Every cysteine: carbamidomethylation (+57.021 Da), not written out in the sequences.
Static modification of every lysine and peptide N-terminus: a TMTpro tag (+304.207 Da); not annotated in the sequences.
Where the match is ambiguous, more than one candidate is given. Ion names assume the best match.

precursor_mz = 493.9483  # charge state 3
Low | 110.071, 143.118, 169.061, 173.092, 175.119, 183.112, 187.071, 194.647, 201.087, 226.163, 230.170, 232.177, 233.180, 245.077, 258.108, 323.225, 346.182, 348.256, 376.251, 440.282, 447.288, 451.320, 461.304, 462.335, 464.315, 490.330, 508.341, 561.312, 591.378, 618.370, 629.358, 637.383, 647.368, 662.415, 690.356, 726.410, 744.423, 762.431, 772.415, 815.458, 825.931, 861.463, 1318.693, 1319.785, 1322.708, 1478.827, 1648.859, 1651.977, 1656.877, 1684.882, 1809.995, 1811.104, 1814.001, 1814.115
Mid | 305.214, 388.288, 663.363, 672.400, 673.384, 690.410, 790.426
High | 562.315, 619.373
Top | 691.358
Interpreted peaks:
| m/z | ion |
|---|---|
| 451.320 | y1 |
| 226.163 | y1++ |
| 508.341 | y2 |
| 619.373 | y3 |
| 690.410 | y4 |
| 376.251 | b1 |
| 447.288 | b2 |
| 562.315 | b3 |
| 691.358 | b4 |
| 790.426 | b5 |
| 861.463 | b6 |
| 490.330 | y2-H2O |
| 672.400 | y4-H2O |
| 673.384 | y4-NH3 |
| 772.415 | b5-H2O |
| 348.256 | a1 |
| 663.363 | a4 |
| 762.431 | a5 |
| 169.061 | int. E[Dehydrated]G |
| 187.071 | int. AD |
| 245.077 | int. DE |
| 305.214 | tag ion |
Proposed sequence: AADEVAE[Dehydrated]GK (90%)
Modified residues: dehydration on E7; Calculated monoisotopic mass: 1478.8226 Da; Matched intensity: 70%; Backbone bonds with an ion: 8 of 8; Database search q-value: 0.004; Neutral mass: 1478.823 Da; Residues the ladder does not order: none

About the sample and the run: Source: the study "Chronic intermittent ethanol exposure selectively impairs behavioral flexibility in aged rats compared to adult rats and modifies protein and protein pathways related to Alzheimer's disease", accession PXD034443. The sample was obtained from Rattus norvegicus. The sample: material: hippocampus; time: aged (70 weeks old at start); tmt mix: ethanol gavage and water gavage rats; fraction: 13. The peptides result from digestion with trypsin. Acquisition instrument: Q Exactive HF.